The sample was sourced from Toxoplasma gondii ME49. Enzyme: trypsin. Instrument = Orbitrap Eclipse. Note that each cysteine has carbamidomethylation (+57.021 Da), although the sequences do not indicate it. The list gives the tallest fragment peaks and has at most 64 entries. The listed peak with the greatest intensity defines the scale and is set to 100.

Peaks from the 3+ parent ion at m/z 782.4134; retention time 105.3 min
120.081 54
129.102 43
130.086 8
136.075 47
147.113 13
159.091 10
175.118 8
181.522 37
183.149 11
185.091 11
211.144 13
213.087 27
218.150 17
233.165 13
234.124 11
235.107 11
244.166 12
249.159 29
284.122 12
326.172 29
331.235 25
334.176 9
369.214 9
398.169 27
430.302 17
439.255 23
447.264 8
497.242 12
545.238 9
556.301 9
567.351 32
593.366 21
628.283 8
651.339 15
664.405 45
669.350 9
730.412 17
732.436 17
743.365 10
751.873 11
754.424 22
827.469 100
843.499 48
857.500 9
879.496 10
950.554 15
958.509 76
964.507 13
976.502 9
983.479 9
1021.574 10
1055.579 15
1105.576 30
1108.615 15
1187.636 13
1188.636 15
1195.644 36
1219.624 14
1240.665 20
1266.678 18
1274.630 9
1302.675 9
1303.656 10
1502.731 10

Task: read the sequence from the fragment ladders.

The precursor at m/z 782.4134 with charge 3+ has a neutral mass of 2344.218 Da.

We read the y series from the C-terminus, starting from water plus a proton (19.018):
y1 147.113: +128.095 = K
y2 218.150: +71.037 = A
y3 331.235: +113.085 = L/I
y4 430.302: +99.067 = V
y5 593.366: +163.064 = Y
y6 664.405: +71.039 = A
y7 827.469: +163.064 = Y
y8 958.509: +131.040 = M
y9 1105.576: +147.067 = F
y10 1219.624: +114.048 = N
y(n) 1502.731: +283.107 = an unresolved gap
Step from the last y ion to MH+: 842.49 = an unresolved gap

In the b series, reading runs from the N-terminus and begins at a proton (1.007):
b(n) 730.412: +729.405 = an unresolved gap
b(n) 843.499: +113.087 = L/I
b(n) 1055.579: +212.080 = tentatively D + P, order unknown
b(n) 1240.665: +185.086 = tentatively A + N, or G + Q, order unknown

Given the precursor mass, the b ion at 1055.579 and the y ion at 1219.624 break bonds that are 71.03 apart: A

Combined: (729.405 Da)L(212.080 Da)ANFMYAYVLAK. These steps give only the mass of each gap. L = Leu or Ile.

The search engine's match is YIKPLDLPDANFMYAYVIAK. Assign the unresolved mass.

- YIKPLD: calculated 729.406, observed 729.405
- PD: calculated 212.080, observed 212.080
Calculated mass 2344.218 Da; observed 2344.218 Da.

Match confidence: 0.99
Peak identities:
  120.081 immonium F
  129.102 y1-H2O
  130.086 y1-NH3
  136.075 immonium Y
  147.113 y1
  183.149 internal PL-CO
  185.091 internal PD-CO
  211.144 internal PL
  213.087 internal PD
  218.150 y2
  235.107 internal YA
  249.159 a2
  284.122 internal PDA
  326.172 internal PLD
  331.235 y3
  334.176 internal AYV
  398.169 internal YAY
  430.302 y4
  439.255 internal PLDL
  447.264 internal AYVI
  497.242 internal YAYV
  545.238 internal PDANF
  593.366 y5
  651.339 internal PLDLPD
  664.405 y6
  730.412 b6
  743.365 y13-NH3^2
  751.873 y13^2
  827.469 y7
  843.499 b7
  958.509 y8
  1055.579 b9
  1105.576 y9
  1108.615 b10-H2O
  1219.624 y10
  1240.665 b11
  1502.731 y13